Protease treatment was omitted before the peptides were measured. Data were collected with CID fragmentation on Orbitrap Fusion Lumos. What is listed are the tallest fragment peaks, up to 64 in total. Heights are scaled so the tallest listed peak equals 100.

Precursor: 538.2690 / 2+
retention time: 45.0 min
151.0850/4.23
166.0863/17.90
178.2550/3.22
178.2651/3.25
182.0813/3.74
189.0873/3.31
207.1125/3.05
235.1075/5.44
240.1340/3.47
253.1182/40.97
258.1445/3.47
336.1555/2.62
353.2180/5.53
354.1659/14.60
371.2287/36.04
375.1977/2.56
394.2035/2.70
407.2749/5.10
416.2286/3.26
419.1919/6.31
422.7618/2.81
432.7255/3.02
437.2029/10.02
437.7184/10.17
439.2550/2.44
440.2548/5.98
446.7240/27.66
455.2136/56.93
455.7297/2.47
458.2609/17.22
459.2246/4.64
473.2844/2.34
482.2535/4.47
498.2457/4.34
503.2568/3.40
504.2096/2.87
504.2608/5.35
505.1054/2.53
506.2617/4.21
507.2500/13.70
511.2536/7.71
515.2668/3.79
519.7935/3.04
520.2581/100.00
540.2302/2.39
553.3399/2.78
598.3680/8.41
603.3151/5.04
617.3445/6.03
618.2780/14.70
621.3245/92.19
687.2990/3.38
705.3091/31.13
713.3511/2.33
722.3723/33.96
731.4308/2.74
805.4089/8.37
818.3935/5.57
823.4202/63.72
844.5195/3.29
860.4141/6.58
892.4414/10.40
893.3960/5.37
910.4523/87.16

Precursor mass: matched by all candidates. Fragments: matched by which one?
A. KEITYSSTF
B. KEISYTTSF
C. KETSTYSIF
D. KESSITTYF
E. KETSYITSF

Option B.

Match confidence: 0.99
Assigned peaks:
166.0863 → y1
189.0873 → internal TS
235.1075 → y2-H2O
240.1340 → b2-H2O
253.1182 → y2
258.1445 → b2
336.1555 → y3-H2O
353.2180 → b3-H2O
354.1659 → y3
371.2287 → b3
437.2029 → y4-H2O
440.2548 → b4-H2O
446.7240 → b8-H2O++
455.2136 → y4
455.7297 → b8++
458.2609 → b4
603.3151 → b5-H2O
618.2780 → y5
621.3245 → b5
687.2990 → y6-H2O
705.3091 → y6
722.3723 → b6
805.4089 → b7-H2O
818.3935 → y7
823.4202 → b7
892.4414 → b8-H2O
910.4523 → b8